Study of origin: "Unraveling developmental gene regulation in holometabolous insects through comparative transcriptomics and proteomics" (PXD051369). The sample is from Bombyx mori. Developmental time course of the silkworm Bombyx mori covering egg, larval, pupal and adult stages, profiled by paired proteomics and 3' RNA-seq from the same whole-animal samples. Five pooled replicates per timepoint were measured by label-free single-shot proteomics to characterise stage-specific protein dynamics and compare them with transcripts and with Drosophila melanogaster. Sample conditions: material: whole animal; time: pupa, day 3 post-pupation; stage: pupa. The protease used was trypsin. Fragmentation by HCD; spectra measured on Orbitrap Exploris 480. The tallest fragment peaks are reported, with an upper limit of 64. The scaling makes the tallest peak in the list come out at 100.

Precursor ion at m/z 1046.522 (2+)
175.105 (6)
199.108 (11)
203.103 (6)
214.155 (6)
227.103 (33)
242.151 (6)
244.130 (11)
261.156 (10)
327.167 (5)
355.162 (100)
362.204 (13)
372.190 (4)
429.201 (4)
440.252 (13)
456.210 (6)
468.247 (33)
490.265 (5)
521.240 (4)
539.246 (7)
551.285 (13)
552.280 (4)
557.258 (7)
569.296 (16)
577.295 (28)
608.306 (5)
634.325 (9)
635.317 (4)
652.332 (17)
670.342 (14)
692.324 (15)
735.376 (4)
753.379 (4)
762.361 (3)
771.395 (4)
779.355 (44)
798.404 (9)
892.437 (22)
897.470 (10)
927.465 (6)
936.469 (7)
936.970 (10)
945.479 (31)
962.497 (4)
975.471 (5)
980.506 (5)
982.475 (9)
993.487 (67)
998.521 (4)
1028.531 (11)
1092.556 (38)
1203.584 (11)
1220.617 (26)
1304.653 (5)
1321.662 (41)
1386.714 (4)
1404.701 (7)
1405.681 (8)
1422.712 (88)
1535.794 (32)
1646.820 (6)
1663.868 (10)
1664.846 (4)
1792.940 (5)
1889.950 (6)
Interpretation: TTPEQITTQVTLSDSQTNK (confidence 99%)
Molecular formula: C86H146N24O36; Monoisotopic mass: 2091.0332 Da; Explained intensity: 85%; Source protein: TOM1-like protein 2 (A0A8R2HSH0); Position in protein: 194-212; Taxon: Bombyx mori
Fragment annotation:
mz,ion
175.105,a2
199.108,int TP
203.103,b2
214.155,int QI-CO
227.103,int PE
242.151,int QI
244.130,y2-NH3
261.156,y2
355.162,int PEQ
362.204,y3
429.201,b4
456.210,int TPEQ
468.247,int PEQI
490.265,y4
539.246,b5-H2O
557.258,b5
569.296,int PEQIT
577.295,y5
652.332,b6-H2O
670.342,b6
692.324,y6
753.379,b7-H2O
771.395,b7
779.355,y7
892.437,y8
936.469,y17-H2O++
936.970,y17-NH3++
945.479,y17++
975.471,y9-H2O
993.487,y9
1092.556,y10
1203.584,y11-NH3
1220.617,y11
1321.662,y12
1404.701,y13-H2O
1405.681,y13-NH3
1422.712,y13
1535.794,y14
1646.820,y15-NH3
1663.868,y15
1889.950,y17